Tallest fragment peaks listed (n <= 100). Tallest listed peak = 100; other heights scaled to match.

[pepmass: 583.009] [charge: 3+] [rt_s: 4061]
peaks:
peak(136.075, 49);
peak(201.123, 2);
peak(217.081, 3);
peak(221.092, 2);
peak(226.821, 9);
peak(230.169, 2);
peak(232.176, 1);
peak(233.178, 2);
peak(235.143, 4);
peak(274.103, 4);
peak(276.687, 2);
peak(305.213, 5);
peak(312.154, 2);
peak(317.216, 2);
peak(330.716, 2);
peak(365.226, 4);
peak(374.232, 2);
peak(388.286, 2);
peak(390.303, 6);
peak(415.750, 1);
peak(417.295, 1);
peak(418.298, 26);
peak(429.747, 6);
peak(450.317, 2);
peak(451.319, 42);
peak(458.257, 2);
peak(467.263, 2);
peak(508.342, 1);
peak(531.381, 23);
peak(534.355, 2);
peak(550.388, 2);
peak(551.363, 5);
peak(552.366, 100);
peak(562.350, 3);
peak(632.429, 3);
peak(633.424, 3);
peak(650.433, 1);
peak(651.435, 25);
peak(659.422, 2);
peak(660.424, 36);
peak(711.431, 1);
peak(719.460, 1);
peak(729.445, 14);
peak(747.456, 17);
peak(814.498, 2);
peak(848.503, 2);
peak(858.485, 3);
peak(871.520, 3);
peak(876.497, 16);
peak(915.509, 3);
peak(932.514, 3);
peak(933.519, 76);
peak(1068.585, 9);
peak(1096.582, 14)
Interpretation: (tmtpro)-ILESEGYVTK(tmtpro) (99%)
Modifications: a TMTpro tag on the N-terminus and a TMTpro tag on K10; Chemical formula: C67[13C]14H133N13[15N]4O24; Calculated mass: 1746.0060 Da; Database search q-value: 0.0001; From protein: Putative transcriptional regulator PhoB-like (Bd0374, Q6MQT6); Protein's organism: Bdellovibrio bacteriovorus; Order not fixed by the main ion series: none
Ion assignments:
552.366,y2
933.519,b6
136.075,imm(Y)
451.319,y1
660.424,b3
418.298,b1
651.435,y3
531.381,b2
747.456,b4
876.497,b5
1096.582,b7
729.445,b4-H2O
1068.585,a7
390.303,a1
305.213,cleaved tag
274.103,internal-SEG
217.081,internal-ES
632.429,a3
858.485,b5-H2O
915.509,b6-H2O
871.520,y5
633.424,y3-H2O
221.092,internal-GY
848.503,a5
814.498,y4
534.355,y2-H2O
276.687,y2^2
201.123,internal-VT
317.216,y3-H2O^2
719.460,a4

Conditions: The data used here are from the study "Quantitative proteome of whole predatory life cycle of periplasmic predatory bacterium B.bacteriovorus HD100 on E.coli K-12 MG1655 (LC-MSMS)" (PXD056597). This one is from Bdellovibrio bacteriovorus HD100. The sample: strain: HD100 and K-12 MG1655; material: cell pellet; genotype: wild type; medium: Ca/HEPES buffer. The protein sample was treated with trypsin for digestion. Instrument = Orbitrap Fusion Lumos.